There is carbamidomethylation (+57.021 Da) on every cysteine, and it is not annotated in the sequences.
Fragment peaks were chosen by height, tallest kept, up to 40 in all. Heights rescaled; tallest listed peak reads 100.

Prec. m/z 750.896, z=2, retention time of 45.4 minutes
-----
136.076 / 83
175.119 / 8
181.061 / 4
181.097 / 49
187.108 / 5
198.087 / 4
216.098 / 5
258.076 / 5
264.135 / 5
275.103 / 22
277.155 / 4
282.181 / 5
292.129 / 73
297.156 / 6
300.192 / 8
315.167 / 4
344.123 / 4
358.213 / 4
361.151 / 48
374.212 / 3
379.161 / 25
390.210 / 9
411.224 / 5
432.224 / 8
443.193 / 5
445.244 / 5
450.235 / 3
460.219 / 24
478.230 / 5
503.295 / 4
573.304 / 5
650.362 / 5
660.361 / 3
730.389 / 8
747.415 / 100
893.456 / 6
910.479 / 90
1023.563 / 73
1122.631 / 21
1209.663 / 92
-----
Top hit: YQSVIYPFLSQR
Match confidence: secure
Other possibilities: nothing close
Monoisotopic mass: 1499.7773 Da
Explained intensity: 91%
Neutral mass: 1499.777 Da
Order taken from the database: Y1-Q2, S10-Q11
What each peak is:
-----
136.076 / 83 "imm(Y)"
175.119 / 8 "y1"
181.061 / 4 "n/a"
181.097 / 49 "n/a"
187.108 / 5 "int SV"
198.087 / 4 "int QS-H2O"
216.098 / 5 "int QS"
258.076 / 5 "n/a"
264.135 / 5 "a2"
275.103 / 22 "b2-NH3"
277.155 / 4 "int IY"
282.181 / 5 "int SVI-H2O"
292.129 / 73 "b2"
297.156 / 6 "int QSV-H2O"
300.192 / 8 "int SVI"
315.167 / 4 "int QSV"
344.123 / 4 "n/a"
358.213 / 4 "int PFL"
361.151 / 48 "b3-H2O"
374.212 / 3 "y6++"
379.161 / 25 "b3"
390.210 / 9 "y3"
411.224 / 5 "n/a"
432.224 / 8 "n/a"
443.193 / 5 "n/a"
445.244 / 5 "int PFLS"
450.235 / 3 "a4"
460.219 / 24 "b4-H2O"
478.230 / 5 "b4"
503.295 / 4 "y4"
573.304 / 5 "b5-H2O"
650.362 / 5 "y5"
660.361 / 3 "y11-H2O++"
730.389 / 8 "y6-NH3"
747.415 / 100 "y6"
893.456 / 6 "y7-NH3"
910.479 / 90 "y7"
1023.563 / 73 "y8"
1122.631 / 21 "y9"
1209.663 / 92 "y10"
-----

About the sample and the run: Experimental condition: run type: standard. Spectra were acquired by HCD fragmentation. Source: synthetic peptides.